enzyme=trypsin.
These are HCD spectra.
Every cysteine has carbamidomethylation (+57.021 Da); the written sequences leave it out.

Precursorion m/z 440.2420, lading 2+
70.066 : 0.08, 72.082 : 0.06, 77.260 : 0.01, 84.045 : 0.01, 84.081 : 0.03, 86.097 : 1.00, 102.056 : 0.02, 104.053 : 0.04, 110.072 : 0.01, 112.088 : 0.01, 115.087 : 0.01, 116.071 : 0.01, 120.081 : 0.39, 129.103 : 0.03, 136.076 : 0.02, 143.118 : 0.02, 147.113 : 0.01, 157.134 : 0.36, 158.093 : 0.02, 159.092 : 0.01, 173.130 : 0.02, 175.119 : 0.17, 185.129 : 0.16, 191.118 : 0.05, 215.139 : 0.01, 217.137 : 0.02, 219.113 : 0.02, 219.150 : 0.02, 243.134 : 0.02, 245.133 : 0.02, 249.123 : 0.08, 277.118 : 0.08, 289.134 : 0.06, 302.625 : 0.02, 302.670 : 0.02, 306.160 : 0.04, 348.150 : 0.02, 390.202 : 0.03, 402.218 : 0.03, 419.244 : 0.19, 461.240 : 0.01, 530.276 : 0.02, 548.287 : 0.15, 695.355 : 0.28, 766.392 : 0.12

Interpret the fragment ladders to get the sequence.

Precursor: m/z 440.2420; charge: 2+; neutral mass: 878.469 Da.

y ladder from the C-terminus, baseline water + proton = 19.018:
y1 175.119: +156.101 = R
y2 306.160: +131.041 = M
y3 419.244: +113.084 = L/I
y4 548.287: +129.043 = E
y5 695.355: +147.068 = F
y6 766.392: +71.037 = A
Interval from the last y ion to the full peptide (MH+): 113.08 = L/I

b series read N-terminus first; origin at a proton (1.007):
b2 185.129: +184.122 = a gap that could be A + L/I
b4 461.240: +276.111 = a gap that could be E + F
The gap from the last b ion to the whole peptide (MH+, less water) is 400.23, which corresponds to an open gap

The peptide matched here is LAFELMR; its mass is calculated as 878.468 Da. The steps do not tell L from I, so the letters chosen there are not shown by the ladders.

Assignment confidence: very strong
Peak annotations:
* 84.045 = immonium E-H2O
* 86.097 = immonium L/I
* 102.056 = immonium E
* 104.053 = immonium M
* 112.088 = immonium R-NH3
* 120.081 = immonium F
* 157.134 = a2
* 158.093 = y1-NH3
* 175.119 = y1
* 185.129 = b2
* 191.118 = internal-AF-CO
* 215.139 = internal-EL-CO
* 217.137 = internal-LM-CO
* 219.113 = internal-AF
* 243.134 = internal-EL
* 245.133 = internal-LM
* 249.123 = internal-FE-CO
* 277.118 = internal-FE
* 289.134 = y2-NH3
* 306.160 = y2
* 390.202 = internal-FEL
* 402.218 = y3-NH3
* 419.244 = y3
* 461.240 = b4
* 530.276 = y4-H2O
* 548.287 = y4
* 695.355 = y5
* 766.392 = y6